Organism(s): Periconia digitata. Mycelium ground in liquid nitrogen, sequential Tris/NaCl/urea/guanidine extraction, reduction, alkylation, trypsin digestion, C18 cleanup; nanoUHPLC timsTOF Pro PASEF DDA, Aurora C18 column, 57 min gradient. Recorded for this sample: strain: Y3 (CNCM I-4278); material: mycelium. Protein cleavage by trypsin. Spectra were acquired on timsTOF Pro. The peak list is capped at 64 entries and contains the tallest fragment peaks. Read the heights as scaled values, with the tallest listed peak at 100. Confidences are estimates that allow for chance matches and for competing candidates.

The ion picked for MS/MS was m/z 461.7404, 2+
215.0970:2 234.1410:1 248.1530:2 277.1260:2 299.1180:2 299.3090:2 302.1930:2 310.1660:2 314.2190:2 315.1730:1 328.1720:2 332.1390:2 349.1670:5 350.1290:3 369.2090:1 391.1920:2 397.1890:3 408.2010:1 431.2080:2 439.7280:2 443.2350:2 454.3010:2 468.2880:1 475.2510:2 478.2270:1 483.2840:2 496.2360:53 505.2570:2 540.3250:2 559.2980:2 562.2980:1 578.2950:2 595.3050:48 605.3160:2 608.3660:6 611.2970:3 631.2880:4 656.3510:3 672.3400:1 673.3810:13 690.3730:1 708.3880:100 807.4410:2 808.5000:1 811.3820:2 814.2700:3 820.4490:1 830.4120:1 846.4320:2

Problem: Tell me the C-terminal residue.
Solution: Lysine [K].

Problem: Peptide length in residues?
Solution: Length: 8 residues.

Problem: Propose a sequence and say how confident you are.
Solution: DVIVFDSK, probability 99%

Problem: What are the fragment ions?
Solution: 215.10 b2 | 234.14 y2 | 332.14 y3-NH3 | 349.17 y3 | 350.13 internal FDS | 475.25 internal IVFD | 478.23 y4-H2O | 496.24 y4 | 595.31 y5 | 690.37 y6-H2O | 708.39 y6

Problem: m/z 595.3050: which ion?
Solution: m/z 595.3050: y5, the last 5 residues (VFDSK), charge 1+.

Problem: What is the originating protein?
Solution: Uncharacterized protein (PDIGIT_LOCUS2500, A0A9W4XF69), residues 64 to 71.

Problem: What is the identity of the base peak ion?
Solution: Assignment for m/z 708.3880: y6, i.e. the last 6 residues (IVFDSK), charge 1+.

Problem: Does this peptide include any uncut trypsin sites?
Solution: Missed sites: 0.